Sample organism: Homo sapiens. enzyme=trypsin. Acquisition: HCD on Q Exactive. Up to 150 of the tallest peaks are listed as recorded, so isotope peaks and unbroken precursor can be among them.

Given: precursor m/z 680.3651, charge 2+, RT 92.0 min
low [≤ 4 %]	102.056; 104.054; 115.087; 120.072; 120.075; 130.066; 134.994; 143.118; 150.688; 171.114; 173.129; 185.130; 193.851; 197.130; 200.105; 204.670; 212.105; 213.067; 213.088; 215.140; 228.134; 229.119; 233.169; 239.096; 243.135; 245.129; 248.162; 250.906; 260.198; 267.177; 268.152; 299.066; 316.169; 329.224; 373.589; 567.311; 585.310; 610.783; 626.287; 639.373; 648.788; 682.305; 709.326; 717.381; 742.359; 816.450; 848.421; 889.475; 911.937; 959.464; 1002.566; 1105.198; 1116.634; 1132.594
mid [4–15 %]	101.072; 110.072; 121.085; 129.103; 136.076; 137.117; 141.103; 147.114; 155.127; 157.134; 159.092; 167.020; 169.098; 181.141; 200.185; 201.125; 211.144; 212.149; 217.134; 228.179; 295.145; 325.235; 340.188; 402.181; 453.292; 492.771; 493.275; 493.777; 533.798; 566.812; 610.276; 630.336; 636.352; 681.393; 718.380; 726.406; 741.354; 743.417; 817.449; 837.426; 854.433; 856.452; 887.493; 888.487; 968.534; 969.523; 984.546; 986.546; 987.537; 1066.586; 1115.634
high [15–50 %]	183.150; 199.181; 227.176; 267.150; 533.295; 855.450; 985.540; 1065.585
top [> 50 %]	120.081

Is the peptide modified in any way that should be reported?
Yes. To report: a heavy SILAC label on K11.

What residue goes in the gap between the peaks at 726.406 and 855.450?
Gap of 129.044 observed, consistent with residue mass 129.043 for glutamate (E).

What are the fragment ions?
y1+ +K(+8) 155.127, y2+ +G 212.149, y3+ +I 325.235, y4+ +Q 453.292, y5+ +W 639.373, y6+ +S 726.406, y7+ +E 855.450, y8+ +L 968.534, y9+ +P 1065.585, y9++ 533.295, b2+ +FF 295.145, y1-H2O+ 137.117, a2+ 267.150, int(PLE) 340.188, int(SWQ) 402.181, int(PLESWQ) 741.354, immonium Q 101.072, immonium E 102.056, immonium F 120.081, immonium W 159.092, immonium F 13C 121.085, a2+ 13C 268.152, y9++ 13C 533.798, int(PLESWQ) 13C 742.359, y7+ 13C 856.452, y9+ 13C 1066.586

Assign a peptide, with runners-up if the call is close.
FFPLESWQIGK(+8)
Probability correct: 0.99

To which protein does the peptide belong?
D-dopachrome decarboxylase (DDT, P30046), residues 100 to 110.

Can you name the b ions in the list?
b2.

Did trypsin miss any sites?
No missed sites.